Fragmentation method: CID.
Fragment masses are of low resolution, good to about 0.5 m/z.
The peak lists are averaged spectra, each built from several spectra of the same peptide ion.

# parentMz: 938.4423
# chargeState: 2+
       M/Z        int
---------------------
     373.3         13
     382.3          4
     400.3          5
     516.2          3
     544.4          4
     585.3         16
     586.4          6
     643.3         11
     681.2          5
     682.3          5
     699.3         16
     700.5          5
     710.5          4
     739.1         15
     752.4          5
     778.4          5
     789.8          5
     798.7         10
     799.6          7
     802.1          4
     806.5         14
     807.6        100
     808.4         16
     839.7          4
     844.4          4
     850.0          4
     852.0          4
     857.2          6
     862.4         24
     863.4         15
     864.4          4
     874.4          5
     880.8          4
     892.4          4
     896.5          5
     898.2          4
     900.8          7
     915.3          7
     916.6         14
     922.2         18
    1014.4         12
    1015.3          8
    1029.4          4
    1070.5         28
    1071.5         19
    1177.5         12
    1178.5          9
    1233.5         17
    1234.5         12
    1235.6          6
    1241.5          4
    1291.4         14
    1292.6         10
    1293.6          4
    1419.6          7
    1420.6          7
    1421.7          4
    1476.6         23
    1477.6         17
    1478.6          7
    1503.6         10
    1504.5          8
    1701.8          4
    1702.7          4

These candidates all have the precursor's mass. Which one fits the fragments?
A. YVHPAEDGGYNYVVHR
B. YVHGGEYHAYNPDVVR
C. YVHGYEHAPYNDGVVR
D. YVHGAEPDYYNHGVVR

Option B, YVHGGEYHAYNPDVVR. A count of matched b and y ions gives 6 for A, 23 for B, 12 for C and 14 for D.

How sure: 99%
Fragment assignments: y3 = 373.3, y5 = 585.3, y6 = 699.3, y7 = 862.4, y9 = 1070.5, y10 = 1233.5, y12 = 1419.6, y12^2+ = 710.5, y13 = 1476.6, y13^2+ = 739.1, y14^2+ = 807.6, b3 = 400.3, b6 = 643.3, b7 = 806.5, b9 = 1014.4, b10 = 1177.5, b11 = 1291.4, b13 = 1503.6, b15 = 1701.8, y6-NH3 = 682.3, y7-H2O = 844.4, b3-H2O = 382.3, a7 = 778.4, y5 isotope = 586.4, y7 isotope = 863.4, b9 isotope = 1015.3, y9 isotope = 1071.5, b10 isotope = 1178.5, y10 isotope = 1234.5, b11 isotope = 1292.6, y12 isotope = 1420.6, y13 isotope = 1477.6, b13 isotope = 1504.5, b15 isotope = 1702.7